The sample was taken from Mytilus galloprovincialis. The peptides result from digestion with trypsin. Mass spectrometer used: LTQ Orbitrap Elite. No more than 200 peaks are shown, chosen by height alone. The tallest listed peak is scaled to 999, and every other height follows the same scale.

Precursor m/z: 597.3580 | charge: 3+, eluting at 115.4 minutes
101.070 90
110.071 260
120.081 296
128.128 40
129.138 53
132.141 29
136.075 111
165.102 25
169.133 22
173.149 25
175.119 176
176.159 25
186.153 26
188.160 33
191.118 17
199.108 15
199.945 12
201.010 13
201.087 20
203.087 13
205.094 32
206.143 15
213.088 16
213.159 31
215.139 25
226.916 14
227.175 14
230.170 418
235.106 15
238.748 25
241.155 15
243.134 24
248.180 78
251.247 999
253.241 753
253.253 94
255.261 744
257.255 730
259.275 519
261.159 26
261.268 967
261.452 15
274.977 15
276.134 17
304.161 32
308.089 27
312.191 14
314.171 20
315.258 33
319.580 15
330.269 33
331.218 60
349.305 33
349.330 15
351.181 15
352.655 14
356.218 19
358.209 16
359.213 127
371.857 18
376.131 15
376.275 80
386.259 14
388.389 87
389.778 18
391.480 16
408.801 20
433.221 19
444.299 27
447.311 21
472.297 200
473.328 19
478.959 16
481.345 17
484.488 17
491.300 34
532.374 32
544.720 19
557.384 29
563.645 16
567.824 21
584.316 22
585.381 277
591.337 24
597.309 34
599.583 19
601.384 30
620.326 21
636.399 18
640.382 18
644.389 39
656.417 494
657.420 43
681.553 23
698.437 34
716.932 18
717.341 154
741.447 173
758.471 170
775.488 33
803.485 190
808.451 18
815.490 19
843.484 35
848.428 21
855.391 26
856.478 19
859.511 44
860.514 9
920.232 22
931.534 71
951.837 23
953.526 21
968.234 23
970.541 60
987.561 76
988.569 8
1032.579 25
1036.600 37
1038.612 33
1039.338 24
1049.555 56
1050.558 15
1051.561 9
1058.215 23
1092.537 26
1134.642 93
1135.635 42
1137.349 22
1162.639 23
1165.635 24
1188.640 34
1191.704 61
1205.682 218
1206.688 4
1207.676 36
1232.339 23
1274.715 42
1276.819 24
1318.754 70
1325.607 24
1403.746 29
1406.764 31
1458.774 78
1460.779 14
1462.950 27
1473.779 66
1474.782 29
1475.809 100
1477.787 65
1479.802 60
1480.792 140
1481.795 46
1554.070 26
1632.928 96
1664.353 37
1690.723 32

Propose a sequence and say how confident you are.
[TMT6plex]-ELLAFQTPEK[TMT6plex]R
Est. probability: 99%
Next best: none

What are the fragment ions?
immonium Q 101.070
immonium F 120.081
reporter ion 128.128
reporter ion 129.138
y1 175.119
intact tag 230.170
y3++ 331.218
b1 359.213
a2 444.299
b2 472.297
y2 532.374
a3 557.384
y7++ 567.824
b3 585.381
y3-NH3 644.389
b4 656.417
b4 13C 657.420
y4-NH3 741.447
y4 758.471
a5 775.488
b5 803.485
y5 859.511
y5 13C 860.514
b6 931.534
y6-NH3 970.541
b7 1032.579
y7 1134.642
y7 13C 1135.635
y8-NH3 1188.640
y8 1205.682
y8 13C 1206.688
y9 1318.754

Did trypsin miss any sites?
Number missed: 1, directly after K10.

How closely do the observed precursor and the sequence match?
Taking 597.3574 as the calculated m/z, the error equals +1.0 ppm.

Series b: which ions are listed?
b1, b2, b3, b4, b5, b6 and b7.